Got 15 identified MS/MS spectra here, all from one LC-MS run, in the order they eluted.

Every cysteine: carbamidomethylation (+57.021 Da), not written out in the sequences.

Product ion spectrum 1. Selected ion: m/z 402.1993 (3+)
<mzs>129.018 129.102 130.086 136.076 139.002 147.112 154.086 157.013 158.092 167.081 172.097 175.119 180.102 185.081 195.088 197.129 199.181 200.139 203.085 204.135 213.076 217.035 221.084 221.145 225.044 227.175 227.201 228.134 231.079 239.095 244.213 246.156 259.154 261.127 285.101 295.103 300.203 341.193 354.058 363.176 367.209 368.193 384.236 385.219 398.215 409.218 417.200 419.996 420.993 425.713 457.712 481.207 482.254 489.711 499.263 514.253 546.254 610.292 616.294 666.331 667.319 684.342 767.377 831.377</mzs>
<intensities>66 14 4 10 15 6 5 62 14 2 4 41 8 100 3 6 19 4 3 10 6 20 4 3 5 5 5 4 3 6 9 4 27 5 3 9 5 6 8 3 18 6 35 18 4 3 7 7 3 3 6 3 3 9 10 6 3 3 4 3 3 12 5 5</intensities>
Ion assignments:
y1+ +K	147.112
y2+ +G	204.135
y3+ +H	341.193
y4+ +G	398.215
y5+ +T	499.263
y7+ +GQ	684.342
y8+ +M[Oxidation]	831.377
y9++ +M[Oxidation]	489.711
y10++ +L	546.254
b2+ +LL	227.175
y1-H2O+	129.102
y1-NH3+	130.086
y6-NH3+	610.292
y7-H2O+	666.331
y7-NH3+	667.319
y8-CH4SO+	767.377
y9-CH4SO++	457.712
y10-CH4SO++	514.253
a2+	199.181
Possible peptides: {"LLM[Oxidation]M[Oxidation]GQTGHGK": "90%"}
Molecular formula: C49H85N15O16S2
Monoisotopic mass: 1203.5740 Da
Precursor mass error: +1.7 ppm
Bond coverage: 9 of 10
Organism: Entamoeba histolytica

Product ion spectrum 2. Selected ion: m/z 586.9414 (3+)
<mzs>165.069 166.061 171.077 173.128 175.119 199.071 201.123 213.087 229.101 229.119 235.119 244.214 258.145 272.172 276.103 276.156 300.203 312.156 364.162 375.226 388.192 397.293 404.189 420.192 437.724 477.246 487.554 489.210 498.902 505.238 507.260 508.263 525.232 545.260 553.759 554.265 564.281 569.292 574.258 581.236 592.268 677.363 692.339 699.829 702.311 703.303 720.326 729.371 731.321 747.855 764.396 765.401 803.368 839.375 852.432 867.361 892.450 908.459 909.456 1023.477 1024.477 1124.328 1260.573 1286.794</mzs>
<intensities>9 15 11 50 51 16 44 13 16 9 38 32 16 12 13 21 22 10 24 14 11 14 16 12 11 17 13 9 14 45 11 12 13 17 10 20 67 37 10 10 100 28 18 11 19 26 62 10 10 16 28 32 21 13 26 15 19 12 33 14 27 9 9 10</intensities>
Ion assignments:
y1+ +R	175.119
y3+ +ND	404.189
y4+ +T	505.238
y5+ +S	592.268
y6+ +Q	720.326
y7+ +M[Oxidation]	867.361
y12++	731.321
b2+ +VT	201.123
b5+ +PHE	564.281
b6+ +L	677.363
b7+ +S	764.396
b8+ +Q	892.450
y5-H2O+	574.258
y6-H2O+	702.311
y6-NH3+	703.303
y7-CH4SO+	803.368
y8-H2O++	489.210
b8-H2O++	437.724
a2+	173.128
internal PH	235.119
internal QM[Oxidation]	276.103
internal PHE	364.162
internal PHEL	477.246
internal PHELSQ	692.339
Possible peptides: {"VTPHELSQM[Oxidation]QSTNDR": "99%"}
Molecular formula: C70H115N23O28S
Monoisotopic mass: 1757.8003 Da
Precursor mass error: +1.2 ppm
Bond coverage: 11 of 14
Organism: Entamoeba histolytica

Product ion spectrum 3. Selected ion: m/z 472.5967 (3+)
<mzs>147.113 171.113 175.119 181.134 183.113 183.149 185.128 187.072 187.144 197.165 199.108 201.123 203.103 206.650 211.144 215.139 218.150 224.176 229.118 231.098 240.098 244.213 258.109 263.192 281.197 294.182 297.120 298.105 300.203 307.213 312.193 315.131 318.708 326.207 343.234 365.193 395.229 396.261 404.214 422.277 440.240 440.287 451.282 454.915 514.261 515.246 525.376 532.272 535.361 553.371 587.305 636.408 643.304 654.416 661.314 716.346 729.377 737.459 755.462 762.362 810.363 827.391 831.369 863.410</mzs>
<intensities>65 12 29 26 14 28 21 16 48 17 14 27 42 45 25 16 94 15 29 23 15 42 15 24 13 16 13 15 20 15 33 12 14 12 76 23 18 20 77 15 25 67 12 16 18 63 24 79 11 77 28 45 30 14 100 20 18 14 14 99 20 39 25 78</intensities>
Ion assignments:
y1+ +K	147.113
y2+ +A	218.150
y4+ +GE	404.214
y5+ +Q	532.272
y6+ +E	661.314
y7+ +T	762.362
y8+ +T	863.410
b3+ +KIT	343.234
b4+ +P	440.287
b5+ +I	553.371
b6+ +T	654.416
b7+ +T	755.462
y2-NH3+	201.123
y5-H2O+	514.261
y5-NH3+	515.246
y6-H2O+	643.304
b2-H2O+	224.176
b3-NH3+	326.207
b4-H2O+	422.277
b5-H2O+	535.361
b6-H2O+	636.408
b6-H2O++	318.708
b7-H2O+	737.459
a5+	525.376
internal TP-CO	171.113
internal PI-CO	183.149
internal GE	187.072
internal IT-CO	187.144
internal TP	199.108
internal TT	203.103
internal PI	211.144
internal IT	215.139
internal TE	231.098
internal EQ-H2O	240.098
internal EQ	258.109
internal ITP-H2O	294.182
internal EQG-H2O	297.120
internal ITP	312.193
internal EQG	315.131
Possible peptides: {"KITPITTEQGEAK": "99%"}
Molecular formula: C61H106N16O22
Monoisotopic mass: 1414.7668 Da
Precursor mass error: +1.1 ppm
Bond coverage: 9 of 12

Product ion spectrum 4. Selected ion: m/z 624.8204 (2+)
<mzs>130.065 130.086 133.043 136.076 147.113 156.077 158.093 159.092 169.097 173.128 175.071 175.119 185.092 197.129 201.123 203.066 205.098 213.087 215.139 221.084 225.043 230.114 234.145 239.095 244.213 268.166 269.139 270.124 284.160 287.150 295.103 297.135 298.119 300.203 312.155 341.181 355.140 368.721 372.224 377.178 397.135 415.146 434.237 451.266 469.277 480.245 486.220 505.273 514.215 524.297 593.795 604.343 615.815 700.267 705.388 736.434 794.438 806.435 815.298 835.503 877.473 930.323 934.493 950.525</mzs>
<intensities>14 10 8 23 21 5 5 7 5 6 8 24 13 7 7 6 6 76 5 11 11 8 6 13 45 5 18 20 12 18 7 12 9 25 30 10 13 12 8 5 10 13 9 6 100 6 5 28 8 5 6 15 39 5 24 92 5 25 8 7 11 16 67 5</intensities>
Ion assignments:
y1+ +R	175.119
y4+ +ATS	434.237
y5+ +A	505.273
y6+ +V	604.343
y7+ +T	705.388
y8+ +T	806.435
y9+ +A	877.473
y10+ +G	934.493
y1-NH3+	158.093
b2-H2O+	297.135
b2-NH3+	298.119
b3-NH3+	355.140
a2+	287.150
precursor-H2O++	615.815
internal GAT	230.114
immonium W	159.092
Possible peptides: {"QWGATTVAATSR": "99%"}
Molecular formula: C53H85N17O18
Monoisotopic mass: 1247.6258 Da
Precursor mass error: +0.3 ppm
Bond coverage: 8 of 11
Organism: Entamoeba histolytica

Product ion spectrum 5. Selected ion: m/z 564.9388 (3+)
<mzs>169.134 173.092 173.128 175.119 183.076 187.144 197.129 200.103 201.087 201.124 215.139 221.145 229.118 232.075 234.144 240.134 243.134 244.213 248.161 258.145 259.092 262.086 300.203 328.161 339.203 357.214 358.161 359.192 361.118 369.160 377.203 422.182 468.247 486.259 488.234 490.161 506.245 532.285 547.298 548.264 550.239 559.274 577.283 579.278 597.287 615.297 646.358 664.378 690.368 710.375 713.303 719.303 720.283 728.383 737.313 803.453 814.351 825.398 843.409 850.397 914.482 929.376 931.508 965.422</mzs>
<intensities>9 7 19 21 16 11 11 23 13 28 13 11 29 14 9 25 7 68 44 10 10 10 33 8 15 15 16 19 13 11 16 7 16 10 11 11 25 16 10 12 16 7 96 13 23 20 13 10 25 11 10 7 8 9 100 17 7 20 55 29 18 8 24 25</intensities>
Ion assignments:
y2+ +TK	248.161
y3+ +E	377.203
y4+ +E	506.245
y5+ +A	577.283
y6+ +C	737.313
y6++	369.160
y7+ +L	850.397
y8+ +D	965.422
b2+ +EK	258.145
b3+ +V	357.214
b4+ +E	486.259
b5+ +E	615.297
b6+ +I	728.383
b7+ +D	843.409
y3-H2O+	359.192
y4-H2O+	488.234
y5-H2O+	559.274
y6-H2O+	719.303
y6-NH3+	720.283
b2-H2O+	240.134
b3-H2O+	339.203
b4-H2O+	468.247
b5-H2O+	597.287
b6-H2O+	710.375
b7-H2O+	825.398
internal AE-CO	173.092
internal AE-H2O	183.076
internal AE	201.087
internal VE-CO	201.124
internal EI-CO	215.139
internal VE	229.118
internal CA	232.075
internal EI	243.134
internal EE	259.092
internal VEE	358.161
internal CAE	361.118
internal CAEE	490.161
Possible peptides: {"EKVEEIDLCAEETK": "99%"}
Molecular formula: C70H117N17O29S
Monoisotopic mass: 1691.7924 Da
Precursor mass error: +1.3 ppm
Bond coverage: 11 of 13
Organism: Entamoeba histolytica
Likely co-fragmented peptide: AQQLLDEVSK/2 at m/z 565.81, with b2+ 200.103, y2+ 234.144, b3+ 328.161, y6+ 690.368, y7+ 803.453, y8+ 931.508

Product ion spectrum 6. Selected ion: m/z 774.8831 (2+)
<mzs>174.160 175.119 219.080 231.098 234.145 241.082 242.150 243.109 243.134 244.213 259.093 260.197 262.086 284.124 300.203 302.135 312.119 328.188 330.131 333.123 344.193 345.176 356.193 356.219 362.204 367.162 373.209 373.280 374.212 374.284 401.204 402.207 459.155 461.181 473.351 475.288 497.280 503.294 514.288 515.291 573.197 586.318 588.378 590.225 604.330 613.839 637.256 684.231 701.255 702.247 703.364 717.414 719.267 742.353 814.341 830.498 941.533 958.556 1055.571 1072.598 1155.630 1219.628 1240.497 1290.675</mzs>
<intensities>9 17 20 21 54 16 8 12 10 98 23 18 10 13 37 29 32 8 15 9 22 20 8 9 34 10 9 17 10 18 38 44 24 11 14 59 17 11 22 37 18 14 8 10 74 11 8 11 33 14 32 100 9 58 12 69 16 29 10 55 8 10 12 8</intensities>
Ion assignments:
y2+ +SK	234.145
y3+ +Q	362.204
y4+ +L	475.288
y5+ +E	604.330
y6+ +I	717.414
y7+ +I	830.498
y8+ +Q	958.556
y9+ +N	1072.598
y10+ +M[Oxidation]	1219.628
y11+ +A	1290.675
b2+ +EE	259.093
b3+ +A	330.131
b6+ +M[Oxidation]NQ	719.267
y3-H2O+	344.193
y3-NH3+	345.176
y5-H2O+	586.318
y8-NH3+	941.533
y9-NH3+	1055.571
y10-CH4SO+	1155.630
b2-H2O+	241.082
b3-H2O+	312.119
b4-H2O+	459.155
b5-H2O+	573.197
b6-H2O+	701.255
b7-H2O+	814.341
a2+	231.098
a3+	302.135
internal AM[Oxidation]	219.080
internal QI	242.150
internal NQ	243.109
internal IE	243.134
internal M[Oxidation]N	262.086
internal AM[Oxidation]N	333.123
internal NQI	356.193
internal IIE	356.219
internal AM[Oxidation]NQ	461.181
Possible peptides: {"EEAM[Oxidation]NQIIELQSK": "99%"}
Molecular formula: C64H109N17O25S
Monoisotopic mass: 1547.7501 Da
Precursor mass error: +1.0 ppm
Bond coverage: 10 of 12
Organism: Entamoeba histolytica

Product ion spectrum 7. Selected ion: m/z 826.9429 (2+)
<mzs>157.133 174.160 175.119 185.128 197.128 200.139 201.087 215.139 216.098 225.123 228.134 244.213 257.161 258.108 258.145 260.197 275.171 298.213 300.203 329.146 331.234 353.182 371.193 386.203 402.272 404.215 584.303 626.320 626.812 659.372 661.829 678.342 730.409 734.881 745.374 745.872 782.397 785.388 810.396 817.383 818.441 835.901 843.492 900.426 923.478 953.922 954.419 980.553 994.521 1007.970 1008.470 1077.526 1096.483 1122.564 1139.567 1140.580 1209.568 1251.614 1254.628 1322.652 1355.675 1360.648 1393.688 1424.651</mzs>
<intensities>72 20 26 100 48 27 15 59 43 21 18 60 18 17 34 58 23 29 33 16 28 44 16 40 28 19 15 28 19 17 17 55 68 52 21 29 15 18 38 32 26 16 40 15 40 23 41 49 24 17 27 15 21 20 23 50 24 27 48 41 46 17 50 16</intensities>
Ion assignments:
y2+ +IK	260.197
y3+ +A	331.234
y4+ +A	402.272
y6+ +QE	659.372
y7+ +A	730.409
y8+ +I	843.492
y9+ +H	980.553
y10+ +C	1140.580
y11+ +N	1254.628
y12+ +T	1355.675
y12++	678.342
y13++ +L	734.881
b2+ +AL	185.128
b3+ +L	298.213
b7+	810.396
b8+ +I	923.478
b9+ +A	994.521
b10+ +Q	1122.564
b11+ +E	1251.614
b12+ +A	1322.652
b12++	661.829
b13+ +A	1393.688
b14-NH3++	745.374
a2+	157.133
a7+	782.397
internal LT-H2O	197.128
internal EA	201.087
internal LT	215.139
internal TN	216.098
internal QE	258.108
internal AQE	329.146
b14-NH3++ isotope	745.872
Possible peptides: {"ALLTNCHIAQEAAIK": "99%"}
Molecular formula: C71H121N21O22S
Monoisotopic mass: 1651.8716 Da
Precursor mass error: -0.2 ppm
Bond coverage: 12 of 14
Organism: Entamoeba histolytica

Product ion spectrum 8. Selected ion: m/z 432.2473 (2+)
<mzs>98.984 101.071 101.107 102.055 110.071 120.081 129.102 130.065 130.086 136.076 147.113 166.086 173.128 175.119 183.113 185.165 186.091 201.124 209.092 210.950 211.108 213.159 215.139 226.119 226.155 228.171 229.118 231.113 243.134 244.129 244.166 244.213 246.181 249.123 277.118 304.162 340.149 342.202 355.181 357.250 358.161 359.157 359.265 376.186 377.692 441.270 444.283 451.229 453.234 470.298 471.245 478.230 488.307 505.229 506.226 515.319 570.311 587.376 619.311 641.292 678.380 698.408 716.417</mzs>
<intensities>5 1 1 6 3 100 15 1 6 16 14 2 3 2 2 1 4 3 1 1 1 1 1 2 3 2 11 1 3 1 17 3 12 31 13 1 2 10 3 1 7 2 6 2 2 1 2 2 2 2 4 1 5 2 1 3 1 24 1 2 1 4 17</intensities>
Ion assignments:
y1+ +K	147.113
y2+ +V	246.181
y3+ +I	359.265
y4+ +E	488.307
y5+ +V	587.376
y6+ +E	716.417
b2+ +FE	277.118
b3+ +V	376.186
b4+ +E	505.229
y1-H2O+	129.102
y1-NH3+	130.086
y2-H2O+	228.171
y4-H2O+	470.298
y6-H2O+	698.408
a2+	249.123
internal IV-CO	185.165
internal IV	213.159
internal EI-CO	215.139
internal EI	243.134
internal EVE-H2O	340.149
internal VEI	342.202
internal EVE	358.161
internal VEIV	441.270
internal EVEI	471.245
immonium K	101.107
immonium E	102.055
immonium F	120.081
Possible peptides: {"FEVEIVK": "99%"}
Molecular formula: C41H66N8O12
Monoisotopic mass: 862.4800 Da
Precursor mass error: +0.0 ppm
Bond coverage: 6 of 6
Organism: Entamoeba histolytica
Likely co-fragmented peptide: IDKDFYASLPK/3 at m/z 432.90, with b2+ 229.118, y2+ 244.166, y3+ 357.250, y4+ 444.283, y5+ 515.319, b5+ 619.311, y6+ 678.380

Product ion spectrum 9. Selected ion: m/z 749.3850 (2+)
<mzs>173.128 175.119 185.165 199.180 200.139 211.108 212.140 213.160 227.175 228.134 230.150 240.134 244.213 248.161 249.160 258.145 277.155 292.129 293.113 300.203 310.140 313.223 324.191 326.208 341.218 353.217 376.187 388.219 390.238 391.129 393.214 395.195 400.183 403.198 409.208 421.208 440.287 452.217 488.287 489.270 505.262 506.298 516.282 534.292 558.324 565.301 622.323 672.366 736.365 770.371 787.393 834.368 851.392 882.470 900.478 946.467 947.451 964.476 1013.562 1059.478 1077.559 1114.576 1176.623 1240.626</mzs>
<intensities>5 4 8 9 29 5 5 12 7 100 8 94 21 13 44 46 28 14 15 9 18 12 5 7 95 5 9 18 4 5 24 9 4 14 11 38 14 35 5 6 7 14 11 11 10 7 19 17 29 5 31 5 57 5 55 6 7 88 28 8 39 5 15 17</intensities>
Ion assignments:
y2+ +TK	248.161
y3+ +M[Oxidation]	395.195
y4+ +G	452.217
y5+ +I	565.301
y6+ +G	622.323
y7+ +N	736.365
y8+ +D	851.392
y9+ +I	964.476
y10+ +I	1077.559
y11+ +Y	1240.626
b3+ +GSI	258.145
b4+ +Y	421.208
b5+ +I	534.292
y4-CH4SO+	388.219
y6-CH4SO+	558.324
y7-CH4SO+	672.366
y8-CH4SO+	787.393
y8-NH3+	834.368
y9-CH4SO+	900.478
y9-H2O+	946.467
y9-NH3+	947.451
y10-CH4SO+	1013.562
y11-CH4SO+	1176.623
b3-H2O+	240.134
b4-H2O+	403.198
b5-H2O+	516.282
a3+	230.150
a4+	393.214
a5+	506.298
internal II-CO	199.180
internal II	227.175
internal GIG	228.134
internal IY-CO	249.160
internal IY	277.155
internal IYI	390.238
internal IDNG	400.183
internal YIID	505.262
Possible peptides: {"GSIYIIDNGIGM[Oxidation]TK": "99%"}
Molecular formula: C65H108N16O22S
Monoisotopic mass: 1496.7545 Da
Precursor mass error: +0.6 ppm
Bond coverage: 10 of 13
Organism: Entamoeba histolytica

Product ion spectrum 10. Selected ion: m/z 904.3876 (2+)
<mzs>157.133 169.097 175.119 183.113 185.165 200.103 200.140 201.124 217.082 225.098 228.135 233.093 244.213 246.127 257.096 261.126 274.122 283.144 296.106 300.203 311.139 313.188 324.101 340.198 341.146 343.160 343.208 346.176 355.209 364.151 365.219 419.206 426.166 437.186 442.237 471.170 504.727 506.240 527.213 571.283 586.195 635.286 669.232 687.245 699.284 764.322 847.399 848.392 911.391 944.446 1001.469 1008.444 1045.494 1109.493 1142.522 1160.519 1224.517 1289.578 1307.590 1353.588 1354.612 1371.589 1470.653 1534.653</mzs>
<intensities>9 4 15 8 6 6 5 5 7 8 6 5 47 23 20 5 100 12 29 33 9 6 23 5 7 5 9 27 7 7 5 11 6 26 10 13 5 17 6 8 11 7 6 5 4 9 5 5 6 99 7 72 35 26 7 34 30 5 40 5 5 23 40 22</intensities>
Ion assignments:
y1+ +R	175.119
y3+ +PM[Oxidation]	419.206
y4+ +S	506.240
y5+ +E	635.286
y6+ +E	764.322
y7+ +F	911.391
y8+ +P	1008.444
y8++	504.727
y9+ +T	1109.493
y10+ +D	1224.517
y11+ +F	1371.589
y12+ +Y	1534.653
b2+ +IC	274.122
b3+ +Y	437.186
b5+ +FD	699.284
y3-CH4SO+	355.209
y5-CH4SO+	571.283
y7-CH4SO+	847.399
y8-CH4SO+	944.446
y9-CH4SO+	1045.494
y10-CH4SO+	1160.519
y11-CH4SO+	1307.590
y11-H2O+	1353.588
y12-CH4SO+	1470.653
a2+	246.127
internal TPF	346.176
internal FDT	364.151
internal YFD	426.166
internal CYF	471.170
internal YFDT	527.213
internal CYFD	586.195
Possible peptides: {"ICYFDTPFEESPM[Oxidation]R": "99%"}
Molecular formula: C80H114N18O26S2
Monoisotopic mass: 1806.7593 Da
Precursor mass error: +0.7 ppm
Bond coverage: 11 of 13
Organism: Entamoeba histolytica

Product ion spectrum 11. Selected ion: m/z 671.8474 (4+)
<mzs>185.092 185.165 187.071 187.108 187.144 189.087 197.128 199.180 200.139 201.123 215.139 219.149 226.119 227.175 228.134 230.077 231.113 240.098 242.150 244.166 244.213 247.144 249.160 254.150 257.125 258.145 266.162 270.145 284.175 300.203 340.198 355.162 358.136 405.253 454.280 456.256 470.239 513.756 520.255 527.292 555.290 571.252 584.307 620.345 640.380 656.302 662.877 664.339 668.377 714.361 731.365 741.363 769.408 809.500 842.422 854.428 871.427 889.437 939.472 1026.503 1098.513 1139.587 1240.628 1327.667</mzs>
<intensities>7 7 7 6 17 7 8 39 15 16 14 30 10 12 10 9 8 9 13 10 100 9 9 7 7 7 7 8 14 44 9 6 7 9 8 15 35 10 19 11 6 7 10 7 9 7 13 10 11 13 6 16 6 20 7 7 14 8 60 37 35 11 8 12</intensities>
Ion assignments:
y2+ +HK	284.175
y4+ +AV	454.280
y6+ +EM	714.361
y7+ +Q	842.422
y8+ +P	939.472
y8++	470.239
y9+ +S	1026.503
y9++	513.756
y10+ +L	1139.587
y11+ +T	1240.628
y12+ +S	1327.667
y12++	664.339
b2+ +LL	227.175
b5+ +NDQ	584.307
b6+ +F	731.365
b8+ +GT	889.437
y2-H2O+	266.162
b8-H2O+	871.427
a2+	199.180
internal PQE	355.162
internal NDQ	358.136
Possible peptides: {"LLNDQFGTLQQVSTLSPQEMAVHK": "99%"}
Molecular formula: C117H190N32O38S
Monoisotopic mass: 2683.3640 Da
Precursor mass error: -1.3 ppm
Bond coverage: 13 of 23
Organism: Entamoeba histolytica

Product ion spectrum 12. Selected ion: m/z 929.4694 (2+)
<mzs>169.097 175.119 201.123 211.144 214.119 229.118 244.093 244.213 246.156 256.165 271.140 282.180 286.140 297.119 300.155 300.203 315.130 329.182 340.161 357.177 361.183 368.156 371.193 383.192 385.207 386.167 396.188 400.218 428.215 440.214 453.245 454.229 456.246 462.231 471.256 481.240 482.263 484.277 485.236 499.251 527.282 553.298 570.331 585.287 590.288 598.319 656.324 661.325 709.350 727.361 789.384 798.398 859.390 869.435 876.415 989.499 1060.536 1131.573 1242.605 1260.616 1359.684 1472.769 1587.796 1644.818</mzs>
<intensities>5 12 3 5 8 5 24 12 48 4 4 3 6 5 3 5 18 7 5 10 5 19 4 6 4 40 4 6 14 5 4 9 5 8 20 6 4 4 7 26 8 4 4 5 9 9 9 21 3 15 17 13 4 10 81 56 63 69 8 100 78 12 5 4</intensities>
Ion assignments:
y1+ +R	175.119
y2+ +A	246.156
y3+ +D	361.183
y4+ +T	462.231
y5+ +Q	590.288
y6+ +A	661.325
y7+ +Q	789.384
y8+ +S	876.415
y9+ +I	989.499
y10+ +A	1060.536
y11+ +A	1131.573
y12+ +E	1260.616
y13+ +V	1359.684
y14+ +I	1472.769
y15+ +D	1587.796
y16+ +G	1644.818
b3+ +AAA	214.119
b4+ +G	271.140
b5+ +D	386.167
b6+ +I	499.251
b7+ +V	598.319
b8+ +E	727.361
b9+ +A	798.398
b10+ +A	869.435
y8-NH3+	859.390
y12-H2O+	1242.605
b5-H2O+	368.156
b6-H2O+	481.240
b8-H2O+	709.350
a6+	471.256
internal IS	201.123
internal DI	229.118
internal AGD	244.093
internal AAI	256.165
internal GDI	286.140
internal VEA	300.155
internal AAGD	315.130
internal ISQ	329.182
internal AGDI	357.177
internal VEAA	371.193
internal GDIV	385.207
internal AISQ	400.218
Possible peptides: {"AAAGDIVEAAISQAQTDAR": "99%"}
Molecular formula: C76H128N24O30
Monoisotopic mass: 1856.9228 Da
Precursor mass error: +0.8 ppm
Bond coverage: 16 of 18
Organism: Entamoeba histolytica

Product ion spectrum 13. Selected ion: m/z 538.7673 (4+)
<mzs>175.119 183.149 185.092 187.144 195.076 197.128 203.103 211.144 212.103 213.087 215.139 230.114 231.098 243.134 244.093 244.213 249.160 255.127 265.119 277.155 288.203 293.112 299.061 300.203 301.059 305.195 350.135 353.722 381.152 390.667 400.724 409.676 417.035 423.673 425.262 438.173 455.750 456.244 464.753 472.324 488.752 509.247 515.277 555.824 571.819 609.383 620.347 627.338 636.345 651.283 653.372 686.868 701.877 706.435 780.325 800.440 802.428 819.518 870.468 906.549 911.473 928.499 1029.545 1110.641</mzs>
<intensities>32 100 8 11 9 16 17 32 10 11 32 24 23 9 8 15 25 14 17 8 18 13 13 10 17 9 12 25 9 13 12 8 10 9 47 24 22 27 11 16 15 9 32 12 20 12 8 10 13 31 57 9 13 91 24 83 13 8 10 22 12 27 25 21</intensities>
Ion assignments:
y1+ +R	175.119
y2+ +L	288.203
y3+ +H	425.262
y5+ +ID	653.372
y6+ +F	800.440
y6++	400.724
y7+ +Q	928.499
y7++	464.753
y8+ +T	1029.545
y8++	515.277
y9++ +L	571.819
y10++ +E	636.345
y11++ +T	686.868
b2+ +DQ	244.093
b3+ +H	381.152
b4+ +G	438.173
b6+ +VN	651.283
b7+ +E	780.325
b7++	390.667
y7-NH3+	911.473
y7-H2O++	455.750
y7-NH3++	456.244
y10-H2O++	627.338
internal LT-CO	187.144
internal LT-H2O	197.128
internal ET-CO	203.103
internal TQ-H2O	212.103
internal ET-H2O	213.087
internal LT	215.139
internal TQ	230.114
internal ET	231.098
internal EL	243.134
Possible peptides: {"DQHGVNETELTQFIDHLR": "99%"}
Molecular formula: C92H142N28O32
Monoisotopic mass: 2151.0345 Da
Precursor mass error: +2.6 ppm
Bond coverage: 14 of 17
Organism: Entamoeba histolytica

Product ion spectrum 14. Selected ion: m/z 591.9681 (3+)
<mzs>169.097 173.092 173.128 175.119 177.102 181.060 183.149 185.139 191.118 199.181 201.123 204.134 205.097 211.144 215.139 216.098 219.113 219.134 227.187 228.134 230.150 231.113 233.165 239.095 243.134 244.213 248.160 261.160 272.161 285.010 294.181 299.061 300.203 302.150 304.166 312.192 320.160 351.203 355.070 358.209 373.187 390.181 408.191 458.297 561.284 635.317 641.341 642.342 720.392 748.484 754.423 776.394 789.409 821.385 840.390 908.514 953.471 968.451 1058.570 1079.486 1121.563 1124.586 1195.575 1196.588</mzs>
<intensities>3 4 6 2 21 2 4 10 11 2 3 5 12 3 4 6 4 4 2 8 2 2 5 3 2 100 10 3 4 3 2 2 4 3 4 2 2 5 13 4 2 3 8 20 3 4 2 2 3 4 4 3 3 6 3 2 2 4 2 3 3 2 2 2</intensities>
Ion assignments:
y2+ +GK	204.134
y3+ +F	351.203
y7+	840.390
y8+ +L	953.471
y10+ +PA	1121.563
y10++	561.284
b2+ +AF	219.113
b3+ +T	320.160
b11+	1195.575
y7-CH4SO+	776.394
b3-H2O+	302.150
b4-H2O+	373.187
b6-H2O+	635.317
a2+	191.118
b11+ isotope	1196.588
Possible peptides: {"AFTAVYPALNM[Oxidation]DIFGK": "90%"}
Molecular formula: C83H124N18O23S
Monoisotopic mass: 1772.8807 Da
Precursor mass error: +1.0 ppm
Bond coverage: 8 of 15
Organism: Entamoeba histolytica

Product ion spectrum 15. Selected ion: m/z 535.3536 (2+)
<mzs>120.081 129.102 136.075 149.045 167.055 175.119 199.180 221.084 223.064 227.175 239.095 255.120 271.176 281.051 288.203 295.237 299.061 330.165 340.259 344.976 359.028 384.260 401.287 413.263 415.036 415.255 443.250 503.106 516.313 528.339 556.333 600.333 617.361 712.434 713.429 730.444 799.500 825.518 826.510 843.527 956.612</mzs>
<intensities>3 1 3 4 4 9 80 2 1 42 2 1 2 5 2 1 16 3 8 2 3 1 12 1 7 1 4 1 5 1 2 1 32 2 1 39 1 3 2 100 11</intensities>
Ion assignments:
y1+ +R	175.119
y2+ +I	288.203
y3+ +I	401.287
y4+ +D	516.313
y5+ +T	617.361
y6+ +L	730.444
y7+ +L	843.527
y8+ +I	956.612
b2+ +II	227.175
b3+ +L	340.259
y2-NH3+	271.176
y3-NH3+	384.260
y5-NH3+	600.333
y6-H2O+	712.434
y7-H2O+	825.518
y7-H2O++	413.263
a2+	199.180
internal LTD	330.165
internal LLTD	443.250
Possible peptides: {"IILLTDIIR": "99%"}
Molecular formula: C50H92N12O13
Monoisotopic mass: 1068.6907 Da
Precursor mass error: +1.8 ppm
Bond coverage: 8 of 8
Organism: Entamoeba histolytica

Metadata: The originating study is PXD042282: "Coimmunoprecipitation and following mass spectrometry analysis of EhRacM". This sample is of Entamoeba histolytica HM-1:IMSS origin. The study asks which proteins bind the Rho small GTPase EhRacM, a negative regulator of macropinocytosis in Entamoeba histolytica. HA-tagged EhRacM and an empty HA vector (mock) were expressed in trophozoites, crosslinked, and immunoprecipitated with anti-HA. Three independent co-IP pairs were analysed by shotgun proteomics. The sample: strain: HM-1:IMSS; material: trophozoites; genotype: empty vector (pEhEx-HA mock); treatment: DSP crosslinking; medium: BIS medium; extract: anti-HA co-immunoprecipitation eluate. Cleaved with trypsin. Source instrument: Orbitrap Fusion Lumos.